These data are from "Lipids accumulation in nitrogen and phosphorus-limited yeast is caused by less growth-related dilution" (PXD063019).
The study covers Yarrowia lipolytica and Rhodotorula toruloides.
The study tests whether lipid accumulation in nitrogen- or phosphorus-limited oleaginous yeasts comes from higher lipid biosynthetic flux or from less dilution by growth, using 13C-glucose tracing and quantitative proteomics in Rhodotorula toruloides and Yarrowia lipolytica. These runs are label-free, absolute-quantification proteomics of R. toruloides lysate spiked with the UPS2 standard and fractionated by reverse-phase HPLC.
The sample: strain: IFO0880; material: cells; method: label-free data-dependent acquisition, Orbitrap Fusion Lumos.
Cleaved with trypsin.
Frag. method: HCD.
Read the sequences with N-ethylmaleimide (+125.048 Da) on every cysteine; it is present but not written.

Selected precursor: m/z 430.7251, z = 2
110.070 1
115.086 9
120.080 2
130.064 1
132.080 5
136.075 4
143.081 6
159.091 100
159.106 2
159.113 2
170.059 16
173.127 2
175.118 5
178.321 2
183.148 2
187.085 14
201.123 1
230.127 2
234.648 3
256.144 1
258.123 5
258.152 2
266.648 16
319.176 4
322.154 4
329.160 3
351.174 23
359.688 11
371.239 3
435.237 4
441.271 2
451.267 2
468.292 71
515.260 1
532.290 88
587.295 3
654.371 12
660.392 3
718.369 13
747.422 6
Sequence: AAWPIM[Oxidation]R
Match confidence: very high
Also possible: none
Chemical formula: C39H61N11O9S; Monoisotopic mass: 859.4374 Da; Intensity explained: 83%; Backbone bonds with an ion: 5 of 6; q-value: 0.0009; Residues the ladder does not order: none
Fragment annotation: {"imm W": 159.09, "y4": 532.29, "y4-CH4SO": 468.29, "y5-NH3++": 351.17, "y4++": 266.65, "y5": 718.37, "y5-CH4SO": 654.37, "y5++": 359.69, "a2": 115.09, "b2": 143.08, "y1": 175.12, "internal AW": 258.12, "y3": 435.24, "y2": 322.15, "b3": 329.16, "y4-CH4SO++": 234.65, "y3-CH4SO": 371.24, "internal AW-CO": 230.13, "y4-NH3": 515.26}